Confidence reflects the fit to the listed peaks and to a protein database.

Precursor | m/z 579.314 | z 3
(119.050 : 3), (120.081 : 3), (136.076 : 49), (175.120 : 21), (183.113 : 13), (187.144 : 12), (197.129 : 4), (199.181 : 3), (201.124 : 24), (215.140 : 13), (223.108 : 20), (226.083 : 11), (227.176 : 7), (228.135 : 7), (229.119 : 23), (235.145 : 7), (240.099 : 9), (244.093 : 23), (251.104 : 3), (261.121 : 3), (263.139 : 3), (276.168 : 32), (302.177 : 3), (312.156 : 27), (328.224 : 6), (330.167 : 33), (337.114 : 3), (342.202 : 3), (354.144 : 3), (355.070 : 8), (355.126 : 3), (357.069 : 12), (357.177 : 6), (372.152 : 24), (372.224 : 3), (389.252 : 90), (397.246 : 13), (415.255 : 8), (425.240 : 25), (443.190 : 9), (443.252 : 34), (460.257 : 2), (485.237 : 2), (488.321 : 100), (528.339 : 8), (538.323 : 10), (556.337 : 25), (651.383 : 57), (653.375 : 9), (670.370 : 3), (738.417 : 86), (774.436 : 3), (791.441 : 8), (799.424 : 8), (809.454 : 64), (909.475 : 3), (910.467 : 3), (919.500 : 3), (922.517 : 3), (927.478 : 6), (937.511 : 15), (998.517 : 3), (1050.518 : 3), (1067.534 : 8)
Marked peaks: {"y1 +R": 175.120, "y2 +T": 276.168, "y3 +L": 389.252, "y4 +V": 488.321, "y5 +Y": 651.383, "y6 +S": 738.417, "y7 +A": 809.454, "y8 +Q": 937.511, "b2 +LD": 229.119, "b3 +T": 330.167, "b4 +L": 443.252, "b5 +I": 556.337, "b7 +NE": 799.424, "b8 +Q": 927.478, "b9 +A": 998.517, "y3-NH3": 372.224, "y7-H2O": 791.441, "y8-H2O": 919.500, "y8-H2O(2+)": 460.257, "b3-H2O": 312.156, "b4-H2O": 425.240, "b5-H2O": 538.323, "b8-H2O": 909.475, "b10-H2O": 1067.534, "a2": 201.124, "a4": 415.255, "a5": 528.339, "TL-CO internal": 187.144, "TL-H2O internal": 197.129, "LI-CO internal": 199.181, "TL internal": 215.140, "SY-CO internal": 223.108, "NE-H2O internal": 226.083, "LI internal": 227.176, "IN internal": 228.135, "YV-CO internal": 235.145, "NE internal": 244.093, "SY internal": 251.104, "YV internal": 263.139, "TLI internal": 328.224, "NEQ-H2O internal": 354.144, "INE internal": 357.177, "NEQ internal": 372.152, "NEQA internal": 443.190, "INEQ internal": 485.237, "immonium Y": 136.076}
Top hit: LDTLINEQASYVLTR, 99%
Molecular formula: C76H126N20O26; Calculated monoisotopic mass: 1734.9152 Da; Protein: Conserved oligomeric Golgi complex subunit 6 (COG6, Q9Y2V7); Taxon: Homo sapiens; Order not shown by the fragments: L1-D2, N6-E7

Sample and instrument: organism=Homo sapiens. Ion dissociation was performed by HCD.